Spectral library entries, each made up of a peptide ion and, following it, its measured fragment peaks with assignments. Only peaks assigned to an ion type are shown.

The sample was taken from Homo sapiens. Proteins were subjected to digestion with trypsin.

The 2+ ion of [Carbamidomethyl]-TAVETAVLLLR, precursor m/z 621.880
- 202.1194 | 80 [a2]
- 230.1122 | 71 [b2]
- 326.2416 | 61 [internal VLL]
- 329.1802 | 68 [b3]
- 401.2019 | 58 [internal AVET]
- 401.2885 | 72 [y3]
- 458.2273 | 40 [b4]
- 514.3660 | 99 [y4]
- 541.2666 | 71 [b5-H2O]
- 612.2979 | 73 [b6-H2O]
- 613.4403 | 88 [y5]
- 630.3099 | 36 [b6]
- 667.4450 | 29 [y6-NH3]
- 684.4802 | 331 [y6]
- 785.5267 | 608 [y7]
- 896.5620 | 132 [y8-H2O]
- 897.5544 | 49 [y8-NH3]
- 914.5685 | 949 [y8]
- 995.6198 | 84 [y9-H2O]
- 1013.6373 | 999 [y9]
- 1084.6826 | 172 [y10]
Posterior probability: 85%

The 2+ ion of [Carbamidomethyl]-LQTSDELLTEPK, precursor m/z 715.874
- 299.1757 | 119 [b2]
- 355.2008 | 76 [y3-H2O]
- 400.2194 | 107 [b3]
- 474.2627 | 114 [y4]
- 558.2816 | 96 [y10-NH3 2+]
- 587.3421 | 170 [y5]
- 621.8160 | 87 [y11-H2O 2+]
- 700.4222 | 180 [y6]
- 706.8754 | 50 [precursor-H2O 2+]
- 707.3783 | 63 [precursor-H2O 2+ iso1]
- 731.3162 | 106 [b6]
- 944.4990 | 93 [y8]
- 1031.5319 | 290 [y9]
- 1115.5636 | 91 [y10-NH3]
- 1132.5750 | 999 [y10]
- 1243.6080 | 141 [y11-NH3]
- 1260.6255 | 84 [y11]
Posterior probability: 90%